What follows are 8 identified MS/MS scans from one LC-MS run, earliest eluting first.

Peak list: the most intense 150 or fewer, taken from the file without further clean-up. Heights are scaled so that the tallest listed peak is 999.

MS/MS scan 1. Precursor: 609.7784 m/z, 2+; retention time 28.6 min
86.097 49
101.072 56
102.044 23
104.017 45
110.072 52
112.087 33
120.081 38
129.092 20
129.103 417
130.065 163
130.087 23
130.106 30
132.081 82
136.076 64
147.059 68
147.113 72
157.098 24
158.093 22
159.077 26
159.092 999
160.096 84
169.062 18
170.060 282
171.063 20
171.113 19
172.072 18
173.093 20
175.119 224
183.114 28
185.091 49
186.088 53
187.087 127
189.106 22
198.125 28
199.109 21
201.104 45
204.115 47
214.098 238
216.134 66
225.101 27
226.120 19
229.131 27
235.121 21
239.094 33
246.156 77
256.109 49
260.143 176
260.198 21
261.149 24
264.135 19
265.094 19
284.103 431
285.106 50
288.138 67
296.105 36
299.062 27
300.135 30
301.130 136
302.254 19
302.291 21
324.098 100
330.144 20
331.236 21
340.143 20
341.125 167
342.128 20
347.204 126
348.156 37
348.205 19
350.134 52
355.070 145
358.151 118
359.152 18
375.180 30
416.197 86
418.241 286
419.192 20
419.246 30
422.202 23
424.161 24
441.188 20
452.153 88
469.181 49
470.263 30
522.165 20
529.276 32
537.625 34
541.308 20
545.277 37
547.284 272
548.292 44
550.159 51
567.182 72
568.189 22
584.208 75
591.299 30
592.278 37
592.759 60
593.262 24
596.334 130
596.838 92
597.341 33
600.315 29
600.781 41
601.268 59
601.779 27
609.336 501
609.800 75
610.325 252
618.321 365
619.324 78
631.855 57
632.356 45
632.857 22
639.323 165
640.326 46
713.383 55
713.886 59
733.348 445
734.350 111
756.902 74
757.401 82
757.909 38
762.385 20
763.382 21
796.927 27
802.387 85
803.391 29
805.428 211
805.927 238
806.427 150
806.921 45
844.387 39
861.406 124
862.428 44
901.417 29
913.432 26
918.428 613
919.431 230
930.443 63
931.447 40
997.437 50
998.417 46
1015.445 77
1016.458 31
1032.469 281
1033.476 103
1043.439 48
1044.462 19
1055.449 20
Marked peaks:
* 175.119 = y(1)
* 246.156 = y(2)
* 347.204 = y(3)
* 418.241 = y(4)
* 547.284 = y(5)
* 618.321 = y(6)
* 733.348 = y(7)
* 861.406 = y(8)
* 918.428 = y(9)
* 1032.469 = y(10)
* 301.130 = b(2)
* 358.151 = b(3)
* 158.093 = y(1)-NH3
* 229.131 = y(2)-NH3
* 529.276 = y(5)-H2O
* 600.315 = y(6)-H2O
* 844.387 = y(8)-NH3
* 422.202 = y(8)-H2O 2+
* 1015.445 = y(10)-NH3
* 284.103 = b(2)-NH3
* 340.143 = b(3)-H2O
* 341.125 = b(3)-NH3
* 469.181 = b(4)-NH3
* 584.208 = b(5)-NH3
* 601.268 = precursor-NH3 2+
* 172.072 = int NG
* 173.093 = int AT
* 186.088 = int GQ
* 101.072 = imm. Q
* 112.087 = imm. R-NH3
* 159.092 = imm. W
* 160.096 = imm. W 13C
* 285.106 = b(2)-NH3 13C
* 342.128 = b(3)-NH3 13C
* 348.205 = y(3) 13C
* 359.152 = b(3) 13C
* 419.246 = y(4) 13C
* 548.292 = y(5) 13C
* 619.324 = y(6) 13C
* 734.350 = y(7) 13C
* 919.431 = y(9) 13C
* 1033.476 = y(10) 13C
Peptide matches: {"WNGQDAEATAR": "99%"}
Mods: none
Chemical formula: C50H75N17O19
Theoretical neutral mass: 1217.5425 Da
Intensity explained: 47%

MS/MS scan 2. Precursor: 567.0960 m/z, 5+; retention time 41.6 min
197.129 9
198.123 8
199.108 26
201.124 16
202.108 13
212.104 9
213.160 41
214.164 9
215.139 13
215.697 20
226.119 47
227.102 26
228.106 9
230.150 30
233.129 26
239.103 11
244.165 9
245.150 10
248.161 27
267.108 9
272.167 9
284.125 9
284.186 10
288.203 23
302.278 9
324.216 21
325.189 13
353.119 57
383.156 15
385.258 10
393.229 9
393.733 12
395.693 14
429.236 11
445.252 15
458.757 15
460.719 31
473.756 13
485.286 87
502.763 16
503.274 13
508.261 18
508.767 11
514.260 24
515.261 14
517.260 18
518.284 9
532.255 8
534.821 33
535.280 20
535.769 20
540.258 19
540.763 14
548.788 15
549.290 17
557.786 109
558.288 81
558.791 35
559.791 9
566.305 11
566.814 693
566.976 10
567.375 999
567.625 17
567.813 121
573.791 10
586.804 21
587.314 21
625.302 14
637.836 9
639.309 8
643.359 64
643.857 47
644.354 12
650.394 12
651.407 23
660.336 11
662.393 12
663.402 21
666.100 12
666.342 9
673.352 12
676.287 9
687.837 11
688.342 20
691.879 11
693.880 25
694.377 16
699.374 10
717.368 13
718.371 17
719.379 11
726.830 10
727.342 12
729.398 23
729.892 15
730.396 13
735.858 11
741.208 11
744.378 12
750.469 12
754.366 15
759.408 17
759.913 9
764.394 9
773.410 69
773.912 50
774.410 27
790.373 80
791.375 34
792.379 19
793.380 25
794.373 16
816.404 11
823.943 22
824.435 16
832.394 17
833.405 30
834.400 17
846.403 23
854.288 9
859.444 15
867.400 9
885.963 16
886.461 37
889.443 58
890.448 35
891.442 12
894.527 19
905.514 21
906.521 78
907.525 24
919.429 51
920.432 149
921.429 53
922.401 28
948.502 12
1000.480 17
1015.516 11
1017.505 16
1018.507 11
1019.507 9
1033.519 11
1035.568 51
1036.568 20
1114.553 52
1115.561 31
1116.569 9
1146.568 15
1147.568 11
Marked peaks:
* 248.161 = y(2)
* 514.260 = y(4)
* 790.373 = y(6)
* 395.693 = y(6) 2+
* 889.443 = y(7)
* 1017.505 = y(8)
* 1114.553 = y(9)
* 557.786 = y(9) 2+
* 639.309 = y(10) 2+
* 687.837 = y(11) 2+
* 744.378 = y(12) 2+
* 429.236 = b(9) 2+
* 729.398 = b(14) 2+
* 859.444 = b(16) 2+
* 773.410 = b(21) 3+
* 230.150 = y(2)-H2O
* 625.302 = y(5)-H2O
* 1000.480 = y(8)-NH3
* 735.858 = y(12)-NH3 2+
* 212.104 = b(3)-H2O
* 325.189 = b(4)-H2O
* 515.261 = y(4) 13C
* 558.288 = y(9) 2+ 13C
* 558.791 = y(9) 2+ 13C2
* 791.375 = y(6) 13C
* 792.379 = y(6) 13C2
* 890.448 = y(7) 13C
* 1018.507 = y(8) 13C
* 1019.507 = y(8) 13C2
* 1115.561 = y(9) 13C
* 1116.569 = y(9) 13C2
Peptide matches: {"ATGITKPSTVHHNLPYPQVFEHETK": "90%"}
Mods: none
Chemical formula: C128H195N35O38
Theoretical neutral mass: 2830.4402 Da
Intensity explained: 18%

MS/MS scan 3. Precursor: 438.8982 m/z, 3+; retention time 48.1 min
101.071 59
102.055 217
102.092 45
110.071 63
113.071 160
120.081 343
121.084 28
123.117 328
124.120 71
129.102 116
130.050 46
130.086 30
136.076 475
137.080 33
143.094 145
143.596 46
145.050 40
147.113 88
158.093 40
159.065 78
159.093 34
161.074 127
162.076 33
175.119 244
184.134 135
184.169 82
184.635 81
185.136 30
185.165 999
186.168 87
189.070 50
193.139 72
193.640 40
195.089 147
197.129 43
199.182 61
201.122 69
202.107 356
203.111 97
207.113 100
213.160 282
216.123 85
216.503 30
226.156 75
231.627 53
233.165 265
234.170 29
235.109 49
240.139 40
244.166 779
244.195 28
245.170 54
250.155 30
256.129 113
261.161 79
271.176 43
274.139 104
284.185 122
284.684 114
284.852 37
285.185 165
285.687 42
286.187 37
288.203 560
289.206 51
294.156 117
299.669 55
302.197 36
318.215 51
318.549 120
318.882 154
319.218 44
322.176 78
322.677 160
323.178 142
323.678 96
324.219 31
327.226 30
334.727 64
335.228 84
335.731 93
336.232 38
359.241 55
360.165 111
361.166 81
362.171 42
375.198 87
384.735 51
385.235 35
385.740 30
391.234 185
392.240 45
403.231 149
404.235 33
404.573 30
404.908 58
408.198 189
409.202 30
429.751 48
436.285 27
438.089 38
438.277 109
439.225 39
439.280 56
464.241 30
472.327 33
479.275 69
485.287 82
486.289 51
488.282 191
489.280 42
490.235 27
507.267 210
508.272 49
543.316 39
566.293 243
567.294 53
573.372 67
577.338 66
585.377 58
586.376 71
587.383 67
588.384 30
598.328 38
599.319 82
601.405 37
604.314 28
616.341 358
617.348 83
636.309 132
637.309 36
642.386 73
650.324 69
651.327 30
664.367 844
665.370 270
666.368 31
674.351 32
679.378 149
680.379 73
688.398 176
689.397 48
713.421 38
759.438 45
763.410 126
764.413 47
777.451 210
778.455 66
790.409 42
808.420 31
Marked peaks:
* 175.119 = y(1)
* 288.203 = y(2)
* 403.231 = y(3)
* 566.293 = y(4)
* 679.378 = y(5)
* 808.420 = y(6)
* 195.089 = b(2)
* 294.156 = b(3)
* 408.198 = b(4)
* 507.267 = b(5)
* 636.309 = b(6)
* 375.198 = b(7) 2+
* 158.093 = y(1)-NH3
* 271.176 = y(2)-NH3
* 790.409 = y(6)-H2O
* 479.275 = a(5)
* 102.055 = imm. E
* 110.071 = imm. H
* 136.076 = imm. Y
* 137.080 = imm. Y 13C
* 289.206 = y(2) 13C
* 404.235 = y(3) 13C
* 409.202 = b(4) 13C
* 508.272 = b(5) 13C
* 567.294 = y(4) 13C
* 637.309 = b(6) 13C
* 680.379 = y(5) 13C
Peptide matches: {"GHVNVELYDLR": "99%"}
Mods: none
Chemical formula: C58H91N17O18
Theoretical neutral mass: 1313.6728 Da
Intensity explained: 22%
Further peaks fit a co-eluting peptide: VLSSVFPK (2+, m/z 438.76): y(1) 147.113, b(2) 213.160, y(2) 244.166, y(3) 391.234, b(5) 486.289, y(5) 577.338, y(6) 664.367, y(7) 777.451

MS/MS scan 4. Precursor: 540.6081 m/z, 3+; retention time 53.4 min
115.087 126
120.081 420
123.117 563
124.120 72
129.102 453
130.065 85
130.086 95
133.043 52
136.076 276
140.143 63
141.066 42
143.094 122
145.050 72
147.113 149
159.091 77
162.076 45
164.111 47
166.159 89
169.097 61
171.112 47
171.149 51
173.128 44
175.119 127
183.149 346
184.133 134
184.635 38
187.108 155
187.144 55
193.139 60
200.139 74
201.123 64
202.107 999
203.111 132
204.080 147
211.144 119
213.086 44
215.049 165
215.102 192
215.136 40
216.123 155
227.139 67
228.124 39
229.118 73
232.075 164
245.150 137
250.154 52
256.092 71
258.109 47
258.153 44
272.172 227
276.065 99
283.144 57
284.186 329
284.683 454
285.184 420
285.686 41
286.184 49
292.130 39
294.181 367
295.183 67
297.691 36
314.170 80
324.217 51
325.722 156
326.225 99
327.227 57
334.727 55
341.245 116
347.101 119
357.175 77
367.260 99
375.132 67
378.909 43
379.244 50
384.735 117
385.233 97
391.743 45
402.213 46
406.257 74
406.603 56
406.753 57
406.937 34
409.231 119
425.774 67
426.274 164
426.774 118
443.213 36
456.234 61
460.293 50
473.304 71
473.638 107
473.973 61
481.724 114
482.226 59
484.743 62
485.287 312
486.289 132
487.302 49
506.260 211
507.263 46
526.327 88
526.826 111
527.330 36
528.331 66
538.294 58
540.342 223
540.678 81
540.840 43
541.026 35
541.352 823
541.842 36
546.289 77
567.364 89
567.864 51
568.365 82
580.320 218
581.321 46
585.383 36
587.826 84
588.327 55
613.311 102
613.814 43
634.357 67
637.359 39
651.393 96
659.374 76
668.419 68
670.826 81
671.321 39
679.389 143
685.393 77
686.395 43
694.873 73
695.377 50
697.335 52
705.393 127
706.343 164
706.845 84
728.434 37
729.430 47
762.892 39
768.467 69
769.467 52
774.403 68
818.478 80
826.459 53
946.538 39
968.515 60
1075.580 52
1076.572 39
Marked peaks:
* 147.113 = y(1)
* 294.181 = y(2)
* 506.260 = y(4)
* 634.357 = y(5)
* 705.393 = y(6)
* 818.478 = y(7)
* 946.538 = y(8)
* 1075.580 = y(9)
* 538.294 = y(9) 2+
* 587.826 = y(10) 2+
* 637.359 = y(11) 2+
* 694.873 = y(12) 2+
* 232.075 = b(2)
* 347.101 = b(3)
* 129.102 = y(1)-H2O
* 130.086 = y(1)-NH3
* 204.080 = a(2)
* 120.081 = imm. F
* 133.043 = imm. C(cam)
* 295.183 = y(2) 13C
* 507.263 = y(4) 13C
* 588.327 = y(10) 2+ 13C
* 695.377 = y(12) 2+ 13C
Peptide matches: {"AC[Carbamidomethyl]DVVEQIAKPDFK": "99%"}
Mods: carbamidomethylation on C2
Chemical formula: C71H114N18O23S
Theoretical neutral mass: 1618.8025 Da
Intensity explained: 18%

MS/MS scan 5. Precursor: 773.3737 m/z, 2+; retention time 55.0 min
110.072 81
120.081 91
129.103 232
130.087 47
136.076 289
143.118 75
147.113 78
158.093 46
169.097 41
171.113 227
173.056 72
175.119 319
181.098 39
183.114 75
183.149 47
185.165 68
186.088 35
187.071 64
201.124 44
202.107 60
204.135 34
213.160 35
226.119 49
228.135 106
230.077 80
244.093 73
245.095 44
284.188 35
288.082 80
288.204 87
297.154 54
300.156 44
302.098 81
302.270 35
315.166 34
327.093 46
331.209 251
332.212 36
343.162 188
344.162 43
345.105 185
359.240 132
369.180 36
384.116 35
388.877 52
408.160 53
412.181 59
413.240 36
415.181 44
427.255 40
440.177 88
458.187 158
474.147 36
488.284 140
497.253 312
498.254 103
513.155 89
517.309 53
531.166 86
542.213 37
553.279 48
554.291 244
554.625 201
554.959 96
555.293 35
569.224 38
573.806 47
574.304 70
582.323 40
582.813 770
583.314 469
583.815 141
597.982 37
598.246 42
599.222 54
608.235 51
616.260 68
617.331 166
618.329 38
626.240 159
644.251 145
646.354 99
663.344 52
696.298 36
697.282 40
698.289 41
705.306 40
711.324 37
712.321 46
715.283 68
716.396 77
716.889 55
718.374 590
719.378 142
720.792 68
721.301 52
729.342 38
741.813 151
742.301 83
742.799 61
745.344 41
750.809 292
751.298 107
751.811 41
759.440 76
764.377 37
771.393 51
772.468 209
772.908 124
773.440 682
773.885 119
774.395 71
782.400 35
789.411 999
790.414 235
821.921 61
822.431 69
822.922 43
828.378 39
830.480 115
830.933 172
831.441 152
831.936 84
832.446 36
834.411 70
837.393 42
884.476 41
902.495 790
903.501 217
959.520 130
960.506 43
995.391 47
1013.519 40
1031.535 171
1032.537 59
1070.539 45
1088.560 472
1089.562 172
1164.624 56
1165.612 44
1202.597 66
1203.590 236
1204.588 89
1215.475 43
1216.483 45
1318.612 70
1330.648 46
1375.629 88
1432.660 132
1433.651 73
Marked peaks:
* 175.119 = y(1)
* 288.204 = y(2)
* 359.240 = y(3)
* 488.284 = y(4)
* 617.331 = y(5)
* 718.374 = y(6)
* 789.411 = y(7)
* 902.495 = y(8)
* 1031.535 = y(9)
* 1088.560 = y(10)
* 1203.590 = y(11)
* 1318.612 = y(12)
* 1375.629 = y(13)
* 1432.660 = y(14)
* 171.113 = b(2)
* 228.135 = b(3)
* 343.162 = b(4)
* 458.187 = b(5)
* 644.251 = b(7)
* 828.378 = b(9)
* 158.093 = y(1)-NH3
* 771.393 = y(7)-H2O
* 884.476 = y(8)-H2O
* 1013.519 = y(9)-H2O
* 1070.539 = y(10)-H2O
* 440.177 = b(5)-H2O
* 626.240 = b(7)-H2O
* 143.118 = a(2)
* 315.166 = a(4)
* 616.260 = a(7)
* 764.377 = precursor-H2O 2+
* 173.056 = int GD
* 187.071 = int GE
* 230.077 = int GGD
* 288.082 = int GDD
* 300.156 = int GEL
* 302.098 = int DGE
* 345.105 = int GGDD
* 415.181 = int DGEL
* 344.162 = b(4) 13C
* 618.329 = y(5) 13C
* 719.378 = y(6) 13C
* 790.414 = y(7) 13C
* 903.501 = y(8) 13C
* 1032.537 = y(9) 13C
* 1089.562 = y(10) 13C
* 1204.588 = y(11) 13C
* 1433.651 = y(14) 13C
Peptide matches: {"LGGDDGELATEEALR": "99%"}
Mods: none
Chemical formula: C63H104N18O27
Theoretical neutral mass: 1544.7318 Da
Intensity explained: 45%

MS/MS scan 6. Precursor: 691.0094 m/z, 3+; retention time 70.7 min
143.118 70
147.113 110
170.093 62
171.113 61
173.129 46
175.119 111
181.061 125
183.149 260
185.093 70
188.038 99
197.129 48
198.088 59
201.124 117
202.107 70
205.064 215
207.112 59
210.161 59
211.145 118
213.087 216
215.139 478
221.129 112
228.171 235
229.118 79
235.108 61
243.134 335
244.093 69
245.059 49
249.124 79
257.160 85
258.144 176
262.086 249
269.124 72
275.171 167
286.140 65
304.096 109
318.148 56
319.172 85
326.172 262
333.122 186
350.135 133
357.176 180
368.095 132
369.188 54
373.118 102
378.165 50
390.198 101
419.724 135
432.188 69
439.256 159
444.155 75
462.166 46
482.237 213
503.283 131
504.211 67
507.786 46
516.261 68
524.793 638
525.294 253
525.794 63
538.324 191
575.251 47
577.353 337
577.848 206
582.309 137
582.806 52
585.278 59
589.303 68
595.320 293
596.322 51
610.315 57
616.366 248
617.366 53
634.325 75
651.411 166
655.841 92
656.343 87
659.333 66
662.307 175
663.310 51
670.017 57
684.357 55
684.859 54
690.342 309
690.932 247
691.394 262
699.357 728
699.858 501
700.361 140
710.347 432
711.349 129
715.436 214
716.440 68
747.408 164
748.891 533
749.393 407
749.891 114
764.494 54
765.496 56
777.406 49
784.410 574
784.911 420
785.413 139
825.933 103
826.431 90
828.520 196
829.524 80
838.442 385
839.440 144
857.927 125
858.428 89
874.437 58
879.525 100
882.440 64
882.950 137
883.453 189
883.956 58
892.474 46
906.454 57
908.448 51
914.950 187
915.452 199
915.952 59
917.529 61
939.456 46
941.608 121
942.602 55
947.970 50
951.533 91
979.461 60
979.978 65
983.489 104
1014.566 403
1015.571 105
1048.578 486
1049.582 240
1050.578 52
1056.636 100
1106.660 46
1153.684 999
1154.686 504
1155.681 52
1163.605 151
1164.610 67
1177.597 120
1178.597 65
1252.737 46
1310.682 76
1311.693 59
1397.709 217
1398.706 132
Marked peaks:
* 175.119 = y(1)
* 319.172 = y(3)
* 482.237 = y(4)
* 595.320 = y(5)
* 710.347 = y(6)
* 838.442 = y(7)
* 419.724 = y(7) 2+
* 951.533 = y(8)
* 1048.578 = y(9)
* 524.793 = y(9) 2+
* 1163.605 = y(10)
* 582.309 = y(10) 2+
* 1310.682 = y(11)
* 655.841 = y(11) 2+
* 1397.709 = y(12)
* 699.357 = y(12) 2+
* 748.891 = y(13) 2+
* 784.410 = y(14) 2+
* 857.927 = y(15) 2+
* 914.950 = y(16) 2+
* 243.134 = b(2)
* 357.176 = b(3)
* 504.211 = b(4)
* 575.251 = b(5)
* 825.933 = y(15)-CH4SO 2+
* 882.950 = y(16)-CH4SO 2+
* 215.139 = a(2)
* 143.118 = int AV-CO
* 171.113 = int AV
* 183.149 = int PI-CO
* 185.093 = int DP-CO
* 201.124 = int DI-CO
* 207.112 = int SF-CO
* 211.145 = int PI
* 213.087 = int DP
* 229.118 = int DI
* 235.108 = int SF
* 244.093 = int EN
* 258.144 = int AVS
* 262.086 = int NM[Oxidation]
* 318.148 = int M[Oxidation]AV
* 326.172 = int DPI
* 333.122 = int NM[Oxidation]A
* 350.135 = int SFD
* 432.188 = int NM[Oxidation]AV
* 462.166 = int ENM[Oxidation]A
* 525.294 = y(9) 2+ 13C
* 525.794 = y(9) 2+ 13C2
* 582.806 = y(10) 2+ 13C
* 596.322 = y(5) 13C
* 656.343 = y(11) 2+ 13C
* 699.858 = y(12) 2+ 13C
* 700.361 = y(12) 2+ 13C2
* 711.349 = y(6) 13C
* 749.393 = y(13) 2+ 13C
* 749.891 = y(13) 2+ 13C2
* 784.911 = y(14) 2+ 13C
* 785.413 = y(14) 2+ 13C2
* 826.431 = y(15)-CH4SO 2+ 13C
* 839.440 = y(7) 13C
* 858.428 = y(15) 2+ 13C
* 883.453 = y(16)-CH4SO 2+ 13C
* 883.956 = y(16)-CH4SO 2+ 13C2
* 915.452 = y(16) 2+ 13C
* 915.952 = y(16) 2+ 13C2
* 1049.582 = y(9) 13C
* 1050.578 = y(9) 13C2
* 1164.610 = y(10) 13C
* 1311.693 = y(11) 13C
* 1398.706 = y(12) 13C
Peptide matches: {"LENM[Oxidation]AVSFDPIKDIYSGR": "99%"}
Mods: oxidation on M4
Chemical formula: C91H143N23O30S
Theoretical neutral mass: 2070.0092 Da
Intensity explained: 57%
Further peaks fit a co-eluting peptide: KVPDILVIIDQK (2+, m/z 690.93): y(1) 147.113, b(2) 228.171, y(2) 275.171, y(3) 390.198, y(4) 503.283, y(5) 616.366, y(6) 715.436, y(7) 828.520, y(8) 941.608, y(9) 1056.636, y(10) 1153.684

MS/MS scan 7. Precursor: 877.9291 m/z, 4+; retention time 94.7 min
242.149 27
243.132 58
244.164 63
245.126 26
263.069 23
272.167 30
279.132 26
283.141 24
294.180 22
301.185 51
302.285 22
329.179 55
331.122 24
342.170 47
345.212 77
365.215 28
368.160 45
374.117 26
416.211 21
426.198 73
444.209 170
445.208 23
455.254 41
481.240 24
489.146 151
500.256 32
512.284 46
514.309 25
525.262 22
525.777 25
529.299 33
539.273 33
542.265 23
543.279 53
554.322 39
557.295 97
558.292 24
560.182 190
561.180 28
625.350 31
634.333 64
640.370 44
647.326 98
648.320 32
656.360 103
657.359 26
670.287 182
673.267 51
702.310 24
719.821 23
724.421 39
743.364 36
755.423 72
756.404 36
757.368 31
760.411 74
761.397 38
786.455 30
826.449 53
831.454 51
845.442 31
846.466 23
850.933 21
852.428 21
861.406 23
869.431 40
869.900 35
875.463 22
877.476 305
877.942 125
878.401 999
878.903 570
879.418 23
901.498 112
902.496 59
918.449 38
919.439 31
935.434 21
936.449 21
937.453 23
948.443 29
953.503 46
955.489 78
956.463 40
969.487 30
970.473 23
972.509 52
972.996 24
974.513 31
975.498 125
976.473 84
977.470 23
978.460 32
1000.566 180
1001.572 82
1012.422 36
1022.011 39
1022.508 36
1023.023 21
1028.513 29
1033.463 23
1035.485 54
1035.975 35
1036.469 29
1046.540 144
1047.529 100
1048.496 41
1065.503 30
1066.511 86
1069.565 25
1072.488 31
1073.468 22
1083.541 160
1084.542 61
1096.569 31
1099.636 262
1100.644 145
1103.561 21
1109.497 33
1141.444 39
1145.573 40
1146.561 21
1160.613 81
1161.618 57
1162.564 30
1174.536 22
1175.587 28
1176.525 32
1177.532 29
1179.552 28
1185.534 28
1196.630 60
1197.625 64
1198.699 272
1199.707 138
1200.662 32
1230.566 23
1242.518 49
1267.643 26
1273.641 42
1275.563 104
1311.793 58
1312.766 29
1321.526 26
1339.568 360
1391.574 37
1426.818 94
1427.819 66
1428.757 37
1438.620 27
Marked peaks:
* 272.167 = y(2)
* 500.256 = y(4)
* 647.326 = y(5)
* 760.411 = y(6)
* 831.454 = y(7)
* 975.498 = y(9)
* 1046.540 = y(10)
* 1162.564 = y(22) 2+
* 243.132 = b(2)
* 1072.488 = b(11)
* 1185.534 = b(12)
* 1035.485 = b(21) 2+
* 1028.513 = y(10)-H2O
* 1267.643 = y(24)-NH3 2+
* 648.320 = b(13)-H2O 2+
* 869.431 = b(17)-H2O 2+
* 869.900 = b(17)-NH3 2+
Peptide matches: {"LEVDGGC[Carbamidomethyl]GVANIKEIAEAGADM[Oxidation]FVAGSAIFNNPR": "90%"}
Mods: carbamidomethylation on C7 and oxidation on M22
Chemical formula: C150H238N42O51S2
Theoretical neutral mass: 3507.6763 Da
Intensity explained: 9%

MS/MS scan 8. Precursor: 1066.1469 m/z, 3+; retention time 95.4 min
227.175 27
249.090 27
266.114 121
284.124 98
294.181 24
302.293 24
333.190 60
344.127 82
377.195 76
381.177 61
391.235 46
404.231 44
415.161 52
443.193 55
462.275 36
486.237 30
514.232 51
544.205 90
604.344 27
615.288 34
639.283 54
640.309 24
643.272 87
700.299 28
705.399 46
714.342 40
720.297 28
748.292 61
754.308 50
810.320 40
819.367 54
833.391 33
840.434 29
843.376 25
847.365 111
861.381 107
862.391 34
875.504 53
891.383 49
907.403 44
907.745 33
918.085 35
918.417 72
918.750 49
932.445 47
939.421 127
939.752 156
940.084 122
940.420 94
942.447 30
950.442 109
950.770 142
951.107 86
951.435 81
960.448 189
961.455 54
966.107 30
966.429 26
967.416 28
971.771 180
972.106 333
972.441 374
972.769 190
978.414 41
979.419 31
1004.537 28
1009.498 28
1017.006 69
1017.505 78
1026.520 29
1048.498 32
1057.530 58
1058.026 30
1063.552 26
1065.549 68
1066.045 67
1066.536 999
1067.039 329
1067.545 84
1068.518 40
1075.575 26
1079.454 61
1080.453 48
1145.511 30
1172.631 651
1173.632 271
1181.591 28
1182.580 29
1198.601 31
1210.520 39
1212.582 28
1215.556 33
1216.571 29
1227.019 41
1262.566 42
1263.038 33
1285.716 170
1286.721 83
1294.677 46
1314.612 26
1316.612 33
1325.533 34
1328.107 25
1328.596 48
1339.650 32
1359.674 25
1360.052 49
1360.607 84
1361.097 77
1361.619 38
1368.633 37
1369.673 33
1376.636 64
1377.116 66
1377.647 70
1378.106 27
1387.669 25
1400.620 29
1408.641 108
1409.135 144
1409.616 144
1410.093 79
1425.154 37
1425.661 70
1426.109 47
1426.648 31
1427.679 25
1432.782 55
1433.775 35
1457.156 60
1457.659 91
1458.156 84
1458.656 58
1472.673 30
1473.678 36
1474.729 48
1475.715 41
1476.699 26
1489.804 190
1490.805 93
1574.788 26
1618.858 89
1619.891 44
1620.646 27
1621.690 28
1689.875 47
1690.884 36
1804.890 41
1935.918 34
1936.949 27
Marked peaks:
* 377.195 = y(3)
* 639.283 = y(5)
* 754.308 = y(6)
* 891.383 = y(7)
* 978.414 = y(8)
* 1079.454 = y(9)
* 1210.520 = y(10)
* 1325.533 = y(11)
* 810.320 = y(13) 2+
* 967.416 = y(17) 2+
* 1408.641 = y(25) 2+
* 1457.156 = y(26) 2+
* 971.771 = y(26) 3+
* 284.124 = b(3)
* 381.177 = b(4)
* 1376.636 = y(25)-CH4SO 2+
* 1425.154 = y(26)-CH4SO 2+
* 266.114 = b(3)-H2O
* 972.106 = y(26) 3+ 13C
* 972.441 = y(26) 3+ 13C2
* 972.769 = y(26) 3+ 13C3
* 979.419 = y(8) 13C
* 1080.453 = y(9) 13C
* 1409.135 = y(25) 2+ 13C
* 1425.661 = y(26)-CH4SO 2+ 13C
* 1457.659 = y(26) 2+ 13C
* 1458.156 = y(26) 2+ 13C2
* 1458.656 = y(26) 2+ 13C3
Peptide matches: {"DPAPPPVAYLQNSGGIFM[Oxidation]DMTSHDFDMAR": "90%"}
Mods: oxidation on M18
Chemical formula: C139H206N36O45S3
Theoretical neutral mass: 3195.4100 Da
Intensity explained: 24%
Further peaks fit a co-eluting peptide: VPMDAEGFLPAEGITSLAWK (2+, m/z 1066.54): y(2) 333.190, y(3) 404.231, b(4) 443.193, b(5) 514.232, y(5) 604.344, b(7) 700.299, y(6) 705.399, b(8) 847.365, y(8) 875.504, b(9) 960.448, y(9) 1004.537, y(10) 1075.575, y(11) 1172.631, y(12) 1285.716, b(13) 1314.612, y(13) 1432.782, y(14) 1489.804, y(15) 1618.858

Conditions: Sample: Ectocarpus siliculosus. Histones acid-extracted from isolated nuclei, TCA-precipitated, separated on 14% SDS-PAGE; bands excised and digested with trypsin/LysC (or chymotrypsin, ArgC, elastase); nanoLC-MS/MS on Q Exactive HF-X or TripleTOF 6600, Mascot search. Recorded for this sample: strain: Ec32; material: histones from isolated nuclei; extract: acid-extracted histones, SDS-PAGE gel band, protease digest. The protein sample was treated with trypsin for digestion. For these measurements the instrument was Q Exactive HF-X and fragmentation was done by HCD.